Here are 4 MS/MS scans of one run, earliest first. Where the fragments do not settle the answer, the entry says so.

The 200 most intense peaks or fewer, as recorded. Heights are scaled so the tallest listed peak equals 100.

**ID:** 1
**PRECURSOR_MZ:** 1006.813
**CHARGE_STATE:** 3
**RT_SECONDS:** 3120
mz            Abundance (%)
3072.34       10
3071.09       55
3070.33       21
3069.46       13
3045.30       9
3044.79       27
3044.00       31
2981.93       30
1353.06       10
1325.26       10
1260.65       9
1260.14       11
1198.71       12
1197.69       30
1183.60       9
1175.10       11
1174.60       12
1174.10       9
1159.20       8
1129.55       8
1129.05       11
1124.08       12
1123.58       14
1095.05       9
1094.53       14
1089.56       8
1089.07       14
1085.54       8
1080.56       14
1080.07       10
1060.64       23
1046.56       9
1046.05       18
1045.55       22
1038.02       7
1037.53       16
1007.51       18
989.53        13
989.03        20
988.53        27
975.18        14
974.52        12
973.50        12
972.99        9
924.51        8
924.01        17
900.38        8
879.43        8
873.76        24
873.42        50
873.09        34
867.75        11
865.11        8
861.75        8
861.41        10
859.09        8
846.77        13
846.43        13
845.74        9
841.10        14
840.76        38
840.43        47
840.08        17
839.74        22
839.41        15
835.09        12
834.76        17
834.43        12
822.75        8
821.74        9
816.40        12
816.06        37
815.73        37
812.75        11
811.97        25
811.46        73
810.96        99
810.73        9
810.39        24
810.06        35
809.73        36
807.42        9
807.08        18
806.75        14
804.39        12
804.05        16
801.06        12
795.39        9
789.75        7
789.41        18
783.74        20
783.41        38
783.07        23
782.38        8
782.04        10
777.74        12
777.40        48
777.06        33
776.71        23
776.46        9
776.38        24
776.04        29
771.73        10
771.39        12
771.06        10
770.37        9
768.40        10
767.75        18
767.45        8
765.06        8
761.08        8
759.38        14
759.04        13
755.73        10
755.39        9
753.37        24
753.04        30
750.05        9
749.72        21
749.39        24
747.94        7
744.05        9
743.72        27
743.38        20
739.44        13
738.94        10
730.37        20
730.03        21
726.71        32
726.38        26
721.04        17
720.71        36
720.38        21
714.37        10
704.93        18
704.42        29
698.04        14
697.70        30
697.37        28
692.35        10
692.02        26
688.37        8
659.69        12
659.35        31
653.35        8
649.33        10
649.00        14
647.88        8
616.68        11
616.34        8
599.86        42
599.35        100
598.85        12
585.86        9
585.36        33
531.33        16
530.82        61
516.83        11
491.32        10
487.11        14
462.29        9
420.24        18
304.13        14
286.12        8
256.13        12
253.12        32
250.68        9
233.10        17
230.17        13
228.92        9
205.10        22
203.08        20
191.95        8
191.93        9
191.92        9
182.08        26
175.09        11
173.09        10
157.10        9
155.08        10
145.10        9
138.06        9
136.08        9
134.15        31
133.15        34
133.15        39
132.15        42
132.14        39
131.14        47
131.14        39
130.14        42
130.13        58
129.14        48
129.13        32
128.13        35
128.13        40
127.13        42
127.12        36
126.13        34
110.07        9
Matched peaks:
182.08,y(1)
253.12,y(2)
420.24,b(1)
462.29,b(3)^2
1060.64,b(4)
530.82,b(4)^2
1197.69,b(5)
599.35,b(5)^2
647.88,b(6)^2
704.42,b(7)^2
747.94,b(8)^2
776.46,b(9)^2
972.99,b(12)^2
1037.53,b(13)^2
1094.53,b(14)^2
738.94,b(8)-18^2
810.96,b(10)-98^2
924.01,b(12)-98^2
988.53,b(13)-98^2
1045.55,b(14)-98^2
1085.54,b(14)-18^2
1089.07,b(15)-98^2
1129.05,b(15)-18^2
286.12,internal-ATM-18
304.13,internal-ATM
110.07,immonium H
136.08,immonium Y
126.13,reporter
127.12,reporter
127.13,reporter
128.13,reporter
128.13,reporter
129.13,reporter
129.14,reporter
130.13,reporter
130.14,reporter
131.14,reporter
131.14,reporter
132.14,reporter
132.15,reporter
133.15,reporter
133.15,reporter
134.15,reporter
531.33,b(4)^2 iso1
599.86,b(5)^2 iso1
704.93,b(7)^2 iso1
739.44,b(8)-18^2 iso1
811.46,b(10)-98^2 iso1
811.97,b(10)-98^2 iso2
924.51,b(12)-98^2 iso1
973.50,b(12)^2 iso1
989.03,b(13)-98^2 iso1
989.53,b(13)-98^2 iso2
1038.02,b(13)^2 iso1
1046.05,b(14)-98^2 iso1
1046.56,b(14)-98^2 iso2
1089.56,b(15)-98^2 iso1
1129.55,b(15)-18^2 iso1
1198.71,b(5) iso1
Candidate: [+304.2071]-DK[+304.2071]AHHPLSGS[+79.9663]PEENSSTATMAY
ID confidence: 0.85
Not ruled out: [+304.2071]-DK[+304.2071]AHHPLS[+79.9663]GSPEENSSTATMAY (confidence 0.15)
Positional isomers that this scan does not fully resolve.
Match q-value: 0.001 | Observed mass: 3017.417 Da

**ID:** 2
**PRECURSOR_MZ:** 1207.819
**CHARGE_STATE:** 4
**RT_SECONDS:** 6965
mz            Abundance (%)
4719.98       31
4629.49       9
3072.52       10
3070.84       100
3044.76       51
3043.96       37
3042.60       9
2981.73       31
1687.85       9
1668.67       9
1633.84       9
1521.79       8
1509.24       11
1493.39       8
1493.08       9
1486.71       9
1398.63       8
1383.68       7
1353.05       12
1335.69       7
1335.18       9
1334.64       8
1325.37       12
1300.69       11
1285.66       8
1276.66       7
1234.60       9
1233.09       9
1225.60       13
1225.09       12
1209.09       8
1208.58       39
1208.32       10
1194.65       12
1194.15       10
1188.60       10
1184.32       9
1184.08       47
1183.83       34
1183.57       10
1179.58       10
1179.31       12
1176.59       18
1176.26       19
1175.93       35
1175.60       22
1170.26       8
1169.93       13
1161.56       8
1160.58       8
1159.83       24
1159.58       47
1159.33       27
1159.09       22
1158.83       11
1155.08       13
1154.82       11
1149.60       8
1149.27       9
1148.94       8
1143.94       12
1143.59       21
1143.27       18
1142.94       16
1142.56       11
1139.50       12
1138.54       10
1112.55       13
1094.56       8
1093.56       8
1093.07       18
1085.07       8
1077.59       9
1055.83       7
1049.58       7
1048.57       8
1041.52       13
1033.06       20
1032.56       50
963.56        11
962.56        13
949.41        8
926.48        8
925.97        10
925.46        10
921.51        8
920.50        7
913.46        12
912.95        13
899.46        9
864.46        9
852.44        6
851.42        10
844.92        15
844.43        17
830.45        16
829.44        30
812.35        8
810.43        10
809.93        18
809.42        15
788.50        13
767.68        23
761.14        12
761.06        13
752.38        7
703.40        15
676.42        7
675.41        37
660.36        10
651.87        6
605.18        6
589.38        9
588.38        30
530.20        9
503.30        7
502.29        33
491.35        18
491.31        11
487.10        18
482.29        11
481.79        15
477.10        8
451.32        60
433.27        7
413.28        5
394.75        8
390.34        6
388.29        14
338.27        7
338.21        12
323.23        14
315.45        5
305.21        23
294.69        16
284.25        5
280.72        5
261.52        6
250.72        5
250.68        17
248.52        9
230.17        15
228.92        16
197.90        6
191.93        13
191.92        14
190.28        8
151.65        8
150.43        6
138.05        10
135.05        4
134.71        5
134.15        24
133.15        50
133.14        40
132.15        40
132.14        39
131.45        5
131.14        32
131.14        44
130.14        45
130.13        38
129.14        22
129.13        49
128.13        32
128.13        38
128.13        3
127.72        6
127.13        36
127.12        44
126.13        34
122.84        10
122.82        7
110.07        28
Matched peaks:
451.32,y(1)
588.38,y(2)
294.69,y(2)^2
675.41,y(3)
338.21,y(3)^2
788.50,y(4)
394.75,y(4)^2
962.56,y(6)
481.79,y(6)^2
1077.59,y(7)
809.42,y(12)^2
1041.52,y(16)^2
433.27,b(1)
812.35,b(4)
949.41,b(5)
1687.85,b(13)
844.43,b(13)^2
912.95,b(14)^2
752.38,y(11)-17^2
925.46,y(14)-18^2
1225.09,y(20)-17^2
502.29,b(2)-98
851.42,b(5)-98
920.50,b(15)-98^2
1161.56,b(19)-98^2
110.07,immonium H
305.21,whole tag
126.13,reporter
127.12,reporter
127.13,reporter
128.13,reporter
128.13,reporter
128.13,reporter
129.13,reporter
129.14,reporter
130.13,reporter
130.14,reporter
131.14,reporter
131.14,reporter
132.14,reporter
132.15,reporter
133.14,reporter
133.15,reporter
134.15,reporter
482.29,y(6)^2 iso1
503.30,b(2)-98 iso1
589.38,y(2) iso1
809.93,y(12)^2 iso1
810.43,y(12)^2 iso2
913.46,b(14)^2 iso1
925.97,y(14)-18^2 iso1
926.48,y(14)-18^2 iso2
963.56,y(6) iso1
1225.60,y(20)-17^2 iso1
Candidate: [+304.2071]-QS[+79.9663]PDHPTLGASVLHIT[+79.9663]EN[+0.9840]GPTEVDYSPSDIQDSSLSHK[+304.2071]
ID confidence: 0.50
Not ruled out: [+304.2071]-QS[+79.9663]PDHPTLGASVLHITENGPTEVDYS[+79.9663]PSDIQDSSLSHK[+304.2071] via the M+1 peak (confidence 0.30)
Observed mass: 4827.247 Da

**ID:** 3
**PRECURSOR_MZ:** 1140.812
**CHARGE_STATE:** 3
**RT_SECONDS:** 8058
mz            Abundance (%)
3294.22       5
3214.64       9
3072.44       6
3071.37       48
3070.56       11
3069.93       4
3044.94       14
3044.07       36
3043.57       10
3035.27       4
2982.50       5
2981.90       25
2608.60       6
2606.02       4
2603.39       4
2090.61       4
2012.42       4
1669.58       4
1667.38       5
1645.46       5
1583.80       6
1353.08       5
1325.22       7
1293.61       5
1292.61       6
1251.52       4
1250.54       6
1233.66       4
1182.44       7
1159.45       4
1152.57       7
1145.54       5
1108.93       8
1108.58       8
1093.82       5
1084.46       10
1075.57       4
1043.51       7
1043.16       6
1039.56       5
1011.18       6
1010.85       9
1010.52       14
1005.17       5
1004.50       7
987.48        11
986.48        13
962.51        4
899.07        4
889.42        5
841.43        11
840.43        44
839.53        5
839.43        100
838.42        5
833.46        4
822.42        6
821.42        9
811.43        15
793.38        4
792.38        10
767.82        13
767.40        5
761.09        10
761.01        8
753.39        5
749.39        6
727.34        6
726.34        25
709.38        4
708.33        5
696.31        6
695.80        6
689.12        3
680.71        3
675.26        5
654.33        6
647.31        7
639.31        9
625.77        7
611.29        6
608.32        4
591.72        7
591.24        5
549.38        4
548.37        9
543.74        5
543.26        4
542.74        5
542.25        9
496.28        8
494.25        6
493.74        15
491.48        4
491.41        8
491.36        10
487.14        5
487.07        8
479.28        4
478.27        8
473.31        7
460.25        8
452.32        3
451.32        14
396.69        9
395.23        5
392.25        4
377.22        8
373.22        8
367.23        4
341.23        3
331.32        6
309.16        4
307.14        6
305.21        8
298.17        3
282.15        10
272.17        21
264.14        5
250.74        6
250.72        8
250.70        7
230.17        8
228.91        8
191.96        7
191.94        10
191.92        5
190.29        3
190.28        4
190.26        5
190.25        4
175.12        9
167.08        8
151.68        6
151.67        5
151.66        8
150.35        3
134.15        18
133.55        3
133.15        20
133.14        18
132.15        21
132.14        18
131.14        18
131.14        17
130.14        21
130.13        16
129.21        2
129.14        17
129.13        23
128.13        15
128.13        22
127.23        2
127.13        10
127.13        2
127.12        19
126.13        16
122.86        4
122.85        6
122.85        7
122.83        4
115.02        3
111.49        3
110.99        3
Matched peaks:
175.12,y(1)
272.17,y(2)
373.22,y(3)
460.25,y(4)
654.33,y(6)
1182.44,y(10)
591.72,y(10)^2
392.25,b(1)
479.28,b(2)
639.31,b(3)
726.34,b(4)
839.43,b(5)
1084.46,y(10)-98
708.33,b(4)-18
821.42,b(5)-18
811.43,a(5)
264.14,internal-PPS-18
282.15,internal-PPS
298.17,internal-SLP
395.23,internal-SLPP
496.28,internal-PPSLT
305.21,whole tag
126.13,reporter
127.12,reporter
127.13,reporter
127.13,reporter
128.13,reporter
128.13,reporter
129.13,reporter
129.14,reporter
130.13,reporter
130.14,reporter
131.14,reporter
131.14,reporter
132.14,reporter
132.15,reporter
133.14,reporter
133.15,reporter
134.15,reporter
727.34,b(4) iso1
822.42,b(5)-18 iso1
840.43,b(5) iso1
841.43,b(5) iso2
Candidate: [+304.2071]-SSC[+57.0215]SLPPSLTT[+79.9663]STLASPS[+79.9663]PPS[+79.9663]S[+79.9663]GHSTPR
ID confidence: 0.40
Not ruled out: [+304.2071]-SSC[+57.0215]SLPPSLT[+79.9663]TSTLASPS[+79.9663]PPS[+79.9663]S[+79.9663]GHSTPR (confidence 0.30); [+304.2071]-SSC[+57.0215]SLPPSLTT[+79.9663]STLAS[+79.9663]PSPPS[+79.9663]S[+79.9663]GHSTPR (confidence 0.05); [+304.2071]-SSC[+57.0215]SLPPSLT[+79.9663]TSTLAS[+79.9663]PSPPS[+79.9663]S[+79.9663]GHSTPR (confidence 0.05)
Positional isomers that this scan does not fully resolve.
Observed mass: 3419.414 Da

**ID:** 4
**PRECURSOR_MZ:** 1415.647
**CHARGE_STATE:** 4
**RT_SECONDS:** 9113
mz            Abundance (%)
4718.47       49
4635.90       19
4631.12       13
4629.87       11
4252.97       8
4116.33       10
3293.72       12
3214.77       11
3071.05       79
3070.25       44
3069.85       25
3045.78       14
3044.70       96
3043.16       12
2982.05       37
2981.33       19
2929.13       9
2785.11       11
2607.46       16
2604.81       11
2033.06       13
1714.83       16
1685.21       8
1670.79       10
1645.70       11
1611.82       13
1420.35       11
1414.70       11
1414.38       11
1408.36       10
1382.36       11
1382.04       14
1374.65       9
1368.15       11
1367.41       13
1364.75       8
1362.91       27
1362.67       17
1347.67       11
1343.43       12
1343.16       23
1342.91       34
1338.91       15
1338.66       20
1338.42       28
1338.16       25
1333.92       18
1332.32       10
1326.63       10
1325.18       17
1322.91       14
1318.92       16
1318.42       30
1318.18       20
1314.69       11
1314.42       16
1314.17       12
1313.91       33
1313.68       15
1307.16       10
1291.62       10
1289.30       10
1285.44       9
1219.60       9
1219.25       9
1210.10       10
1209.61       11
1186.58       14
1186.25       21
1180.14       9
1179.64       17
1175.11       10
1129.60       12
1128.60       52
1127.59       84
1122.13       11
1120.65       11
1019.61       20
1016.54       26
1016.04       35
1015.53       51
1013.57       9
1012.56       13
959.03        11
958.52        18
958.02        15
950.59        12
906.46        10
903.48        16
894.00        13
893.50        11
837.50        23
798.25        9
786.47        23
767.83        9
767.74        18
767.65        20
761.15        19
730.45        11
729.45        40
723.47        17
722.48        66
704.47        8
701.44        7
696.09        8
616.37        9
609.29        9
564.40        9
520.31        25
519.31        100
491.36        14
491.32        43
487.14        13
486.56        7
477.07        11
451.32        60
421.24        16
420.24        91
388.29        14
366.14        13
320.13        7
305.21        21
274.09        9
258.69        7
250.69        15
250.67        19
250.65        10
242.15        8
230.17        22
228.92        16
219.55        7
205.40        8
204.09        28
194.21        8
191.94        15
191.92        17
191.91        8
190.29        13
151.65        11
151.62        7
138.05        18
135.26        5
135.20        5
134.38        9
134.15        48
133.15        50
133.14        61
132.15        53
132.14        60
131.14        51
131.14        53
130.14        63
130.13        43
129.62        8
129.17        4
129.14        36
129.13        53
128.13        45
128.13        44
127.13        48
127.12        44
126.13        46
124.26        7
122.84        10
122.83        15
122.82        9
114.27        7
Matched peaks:
451.32,y(1)
564.40,y(2)
722.48,y(4)
837.50,y(5)
950.59,y(6)
2981.33,y(20)
420.24,b(1)
519.31,b(2)
616.37,b(3)
729.45,b(4)
786.47,b(5)
1012.56,b(7)
1127.59,b(8)
893.50,b(11)^2
958.02,b(12)^2
1015.53,b(13)^2
704.47,y(4)-18
1019.61,y(7)-98
1120.65,y(8)-98
1122.13,y(15)-98^2
1219.60,y(16)-17^2
1209.61,b(17)-98^2
1374.65,b(19)-98^2
491.32,a(2)
609.29,internal-PLGPED
903.48,internal-PK[+304.2071]EED
305.21,whole tag
126.13,reporter
127.12,reporter
127.13,reporter
128.13,reporter
128.13,reporter
129.13,reporter
129.14,reporter
130.13,reporter
130.14,reporter
131.14,reporter
131.14,reporter
132.14,reporter
132.15,reporter
133.14,reporter
133.15,reporter
134.15,reporter
421.24,b(1) iso1
520.31,b(2) iso1
730.45,b(4) iso1
894.00,b(11)^2 iso1
958.52,b(12)^2 iso1
959.03,b(12)^2 iso2
1013.57,b(7) iso1
1128.60,b(8) iso1
1129.60,b(8) iso2
1210.10,b(17)-98^2 iso1
Candidate: [+304.2071]-DVPLGPEDPK[+304.2071]EEDGS[+79.9663]FDYS[+79.9663]DEDNK[+304.2071]PLQGS[+79.9663]QTS[+79.9663]LDGTIK[+304.2071]
ID confidence: 0.50
Not ruled out: [+304.2071]-DVPLGPEDPK[+304.2071]EEDGS[+79.9663]FDY[+79.9663]SDEDNK[+304.2071]PLQGS[+79.9663]QTS[+79.9663]LDGTIK[+304.2071] (confidence 0.20); [+304.2071]-DVPLGPEDPK[+304.2071]EEDGS[+79.9663]FDY[+79.9663]S[+79.9663]DEDNK[+304.2071]PLQGSQTS[+79.9663]LDGTIK[+304.2071] (confidence 0.05)
Positional isomers that this scan does not fully resolve.
Observed mass: 5658.559 Da

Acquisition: The sample was taken from Mus musculus. Conditions of this sample: material: whole brain; time: postnatal day 21; extract: phosphopeptide immunoaffinity enrichment. Cleaved with trypsin. Acquired on Orbitrap Fusion with HCD.